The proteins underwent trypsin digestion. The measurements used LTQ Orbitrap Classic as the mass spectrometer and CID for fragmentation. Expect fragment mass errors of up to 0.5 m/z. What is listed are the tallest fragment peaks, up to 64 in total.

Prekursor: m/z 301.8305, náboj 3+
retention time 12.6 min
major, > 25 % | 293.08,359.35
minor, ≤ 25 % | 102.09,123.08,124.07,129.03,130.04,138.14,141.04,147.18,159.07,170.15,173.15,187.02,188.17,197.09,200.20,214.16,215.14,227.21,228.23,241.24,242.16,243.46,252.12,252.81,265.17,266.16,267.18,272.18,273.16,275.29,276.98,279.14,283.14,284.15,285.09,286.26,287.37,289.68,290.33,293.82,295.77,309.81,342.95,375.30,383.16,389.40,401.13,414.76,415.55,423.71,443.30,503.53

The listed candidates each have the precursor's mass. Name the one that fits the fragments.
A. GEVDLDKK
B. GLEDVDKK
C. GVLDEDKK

The answer is A.

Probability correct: 0.99
Assigned peaks:
* 359.35 = y(6) 2+
* 187.02 = b(2)
* 252.12 = y(4) 2+
* 159.07 = a(2)
* 283.14 = y(7) 3+
* 275.29 = y(2)
* 147.18 = y(1)
* 309.81 = y(5) 2+